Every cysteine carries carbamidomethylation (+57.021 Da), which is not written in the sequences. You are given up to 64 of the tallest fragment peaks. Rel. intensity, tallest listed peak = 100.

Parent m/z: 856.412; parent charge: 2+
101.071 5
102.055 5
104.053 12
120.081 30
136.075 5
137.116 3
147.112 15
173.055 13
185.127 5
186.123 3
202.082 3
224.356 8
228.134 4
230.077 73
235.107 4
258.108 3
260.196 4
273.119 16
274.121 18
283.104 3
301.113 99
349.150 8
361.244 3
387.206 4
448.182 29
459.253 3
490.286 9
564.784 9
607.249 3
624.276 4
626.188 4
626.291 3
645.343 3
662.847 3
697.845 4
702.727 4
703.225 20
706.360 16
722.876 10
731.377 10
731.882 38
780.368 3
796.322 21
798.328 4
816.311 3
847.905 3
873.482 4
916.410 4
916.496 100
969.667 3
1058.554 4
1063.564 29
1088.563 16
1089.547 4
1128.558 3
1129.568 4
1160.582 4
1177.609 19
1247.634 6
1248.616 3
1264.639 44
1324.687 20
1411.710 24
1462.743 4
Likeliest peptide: (+43.01)-EGAFSNFPISEETIK (almost certain, 99%)
Mods: carbamylation on the N-terminus
Formula: C76H114N18O27
Calculated monoisotopic mass: 1710.8101 Da
Share of listed intensity explained: 68%
Bonds covered: 12 of 14
Order not shown by the fragments: P8-I9, S10-E11
Fragment matches: y1 +K (147.112) | y2 +I (260.196) | y3 +T (361.244) | y4 +E (490.286) | y6 +SE (706.360) | y8 +PI (916.496) | y9 +F (1063.564) | y10 +N (1177.609) | y11 +S (1264.639) | y12 +F (1411.710) | b1 +(+43.01)-E (173.055) | b2 +G (230.077) | b3 +A (301.113) | b4 +F (448.182) | b7 +SNF (796.322) | y10-NH3 (1160.582) | y12-NH3++ (697.845) | b3-H2O (283.104) | a2 (202.082) | a3 (273.119) | prec-NH3++ (847.905) | internal-FS (235.107) | internal-FSN (349.150) | immonium E (102.055) | immonium F (120.081)

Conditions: Origin (species): Homo sapiens. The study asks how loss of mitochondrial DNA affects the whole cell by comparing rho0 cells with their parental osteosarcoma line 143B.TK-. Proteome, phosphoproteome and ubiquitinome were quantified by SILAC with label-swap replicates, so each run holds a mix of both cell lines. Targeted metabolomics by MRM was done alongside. Experimental condition: material: cells; strain: 143B.TK- and its rho0 derivative (mixed); method: SILAC labelling, Q Exactive; silac mix: rho0 cells versus parental 143B.TK- cells. The digestion used trypsin. Frag. method: HCD.